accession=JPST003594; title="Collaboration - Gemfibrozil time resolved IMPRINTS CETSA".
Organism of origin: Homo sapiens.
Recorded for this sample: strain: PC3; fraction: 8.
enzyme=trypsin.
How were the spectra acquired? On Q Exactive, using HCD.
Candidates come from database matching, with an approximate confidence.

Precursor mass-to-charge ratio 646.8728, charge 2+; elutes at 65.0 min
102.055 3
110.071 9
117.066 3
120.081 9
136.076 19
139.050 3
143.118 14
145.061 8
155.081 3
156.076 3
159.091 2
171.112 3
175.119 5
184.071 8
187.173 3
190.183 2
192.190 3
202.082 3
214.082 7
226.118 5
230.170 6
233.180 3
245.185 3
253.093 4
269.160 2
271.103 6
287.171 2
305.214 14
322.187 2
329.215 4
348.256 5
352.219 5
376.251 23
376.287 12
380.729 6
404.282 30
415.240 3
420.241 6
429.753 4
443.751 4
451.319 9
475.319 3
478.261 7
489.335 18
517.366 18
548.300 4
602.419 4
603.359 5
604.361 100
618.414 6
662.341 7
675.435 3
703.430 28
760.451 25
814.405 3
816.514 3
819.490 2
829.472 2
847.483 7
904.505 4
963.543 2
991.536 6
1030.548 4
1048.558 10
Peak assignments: {"b3": 604.361, "b4": 703.430, "b5": 760.451, "b1": 376.251, "b2": 489.335, "int GI-CO": 143.118, "cleaved tag": 305.214, "b9": 1048.558, "int GSG-H2O": 184.071, "int GS": 145.061, "b6": 847.483, "b8": 991.536, "a1": 348.256, "b9-H2O": 1030.548, "b7": 904.505, "int GI": 171.112, "int GSG": 202.082, "a4": 675.435, "y2": 245.185, "int GS-CO": 117.066, "a8": 963.543, "b6-H2O": 829.472, "a6": 819.490}
Peptide: (tmtpro)-ALDVGSGSGIL
Est. probability: 0.99
Alternatives: none in contention
Formula: C50[13C]7H98N12[15N]2O19 | Precursor mass error: +0.2 ppm | Share of listed intensity explained: 55% | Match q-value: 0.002 | Organism: Homo sapiens | Measured neutral mass: 1291.731 Da | Cleavage: one end was not made by the enzyme